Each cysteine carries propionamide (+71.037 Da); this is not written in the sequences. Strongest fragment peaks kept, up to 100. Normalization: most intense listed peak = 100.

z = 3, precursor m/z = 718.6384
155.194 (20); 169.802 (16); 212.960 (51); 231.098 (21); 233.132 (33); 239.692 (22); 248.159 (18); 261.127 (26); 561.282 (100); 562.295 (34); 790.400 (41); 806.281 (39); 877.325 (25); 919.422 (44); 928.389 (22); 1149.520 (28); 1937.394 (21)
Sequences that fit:
#1 M(+15.99)LDEEGDAQTEETQPSETK: 90%
Calculated mass: 2152.8954 Da | Error: -0.9 ppm | Share of listed intensity explained: 67% | Cleavages seen: 8 of 18 | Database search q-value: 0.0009 | Precursor neutral mass: 2152.893 Da | Peptide ends: one end was not made by the enzyme | Order taken from the database: M1-L2, D3-D7, T10-E11, T13-Q14, P15-E17, T18-K19
Annotated peaks:
* 231.098 = int. TE
* 233.132 = a2
* 248.159 = y2
* 261.127 = b2
* 561.282 = y5
* 790.400 = y7
* 806.281 = b7
* 877.325 = b8
* 919.422 = y8
* 1149.520 = y10

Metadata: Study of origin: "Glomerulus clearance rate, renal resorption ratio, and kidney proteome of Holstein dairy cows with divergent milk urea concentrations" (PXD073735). Sample from Bos taurus. Experimental condition: strain: German Holstein; material: kidney cortex and medulla; medium: total mixed ration, 15% crude protein. The protein sample was treated with trypsin for digestion. Measured on Q Exactive HF.